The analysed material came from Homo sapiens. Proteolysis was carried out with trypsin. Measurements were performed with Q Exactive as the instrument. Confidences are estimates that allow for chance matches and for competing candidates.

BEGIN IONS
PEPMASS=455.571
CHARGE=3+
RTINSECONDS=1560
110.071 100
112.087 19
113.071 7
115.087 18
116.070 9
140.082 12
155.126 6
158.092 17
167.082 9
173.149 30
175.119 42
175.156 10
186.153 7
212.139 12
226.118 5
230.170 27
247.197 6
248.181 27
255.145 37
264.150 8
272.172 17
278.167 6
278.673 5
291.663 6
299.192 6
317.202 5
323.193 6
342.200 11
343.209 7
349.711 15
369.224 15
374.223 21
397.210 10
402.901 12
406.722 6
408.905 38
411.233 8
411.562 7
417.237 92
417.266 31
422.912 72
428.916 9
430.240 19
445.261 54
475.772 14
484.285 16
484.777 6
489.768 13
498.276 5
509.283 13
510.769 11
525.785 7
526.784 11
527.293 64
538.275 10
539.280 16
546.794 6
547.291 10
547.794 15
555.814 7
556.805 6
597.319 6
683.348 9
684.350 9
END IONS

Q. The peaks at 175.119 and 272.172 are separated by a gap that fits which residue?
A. For a gap of 97.053, the match is proline (P), with residue mass 97.053.

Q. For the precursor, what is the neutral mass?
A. 1363.691 Da, calculated as (m/z − 1.00728) × 3.

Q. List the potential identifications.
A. (+229.16)-S(+79.97)RERPSAPR
Match confidence: 99%

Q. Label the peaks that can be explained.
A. Imm-R-NH3 = 112.087 | y1-NH3 = 158.092 | y1 = 175.119 | cleaved tag = 230.170 | y2-NH3 = 255.145 | y5^2+ = 264.150 | y2 = 272.172 | y6^2+ = 342.200 | y3 = 343.209 | y7^2+ = 406.722 | parent-H3PO4^3+ = 422.912 | y4 = 430.240 | y8-H2O^2+ = 475.772 | y8^2+ = 484.777 | y5-H2O = 509.283 | y5 = 527.293

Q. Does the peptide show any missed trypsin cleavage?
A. Cleavage was missed after R2, for a total of 1.